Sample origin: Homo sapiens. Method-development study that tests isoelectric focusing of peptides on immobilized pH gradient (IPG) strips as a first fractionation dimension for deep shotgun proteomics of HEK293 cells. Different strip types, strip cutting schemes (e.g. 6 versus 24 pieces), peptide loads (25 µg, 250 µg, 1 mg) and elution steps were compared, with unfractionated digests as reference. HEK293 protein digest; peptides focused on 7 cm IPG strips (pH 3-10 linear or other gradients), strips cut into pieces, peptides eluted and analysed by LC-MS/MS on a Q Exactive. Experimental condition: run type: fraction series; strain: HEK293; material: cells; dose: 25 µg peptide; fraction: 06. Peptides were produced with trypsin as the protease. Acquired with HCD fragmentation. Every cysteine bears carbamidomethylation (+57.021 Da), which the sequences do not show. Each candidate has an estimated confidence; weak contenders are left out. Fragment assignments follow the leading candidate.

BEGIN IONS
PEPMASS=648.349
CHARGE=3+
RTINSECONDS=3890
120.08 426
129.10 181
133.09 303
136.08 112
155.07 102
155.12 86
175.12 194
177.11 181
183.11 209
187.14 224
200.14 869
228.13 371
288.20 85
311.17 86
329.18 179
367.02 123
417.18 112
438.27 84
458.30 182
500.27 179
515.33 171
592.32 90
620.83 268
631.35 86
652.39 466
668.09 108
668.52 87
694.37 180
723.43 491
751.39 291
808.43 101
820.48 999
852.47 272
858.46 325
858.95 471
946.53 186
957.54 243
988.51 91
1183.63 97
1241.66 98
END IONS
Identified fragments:
175.12  y1 +R
288.20  y2 +L
652.39  y6
723.43  y7 +A
820.48  y8 +P
957.54  y9 +H
1183.63  y11 +PQ(+0.98)
592.32  y11(2+)
620.83  y12(2+) +G
694.37  y13(2+) +F
751.39  y14(2+) +N
858.46  y16(2+) +TL
228.13  b2 +NI
329.18  b3 +T
311.17  b3-H2O
200.14  a2
120.08  Imm-F
Candidate peptides:
- NITLNFGPQ(+0.98)HPAAHGVLR: 98%
Mods: deamidation on Q9 | Molecular formula: C87H135N27O24 | Calculated monoisotopic mass: 1942.0173 Da | Protein: NADH dehydrogenase [ubiquinone] iron-sulfur protein 2, mitochondrial (NDUFS2, O75306) | Position in protein: 79-96 | Measured neutral mass: 1942.025 Da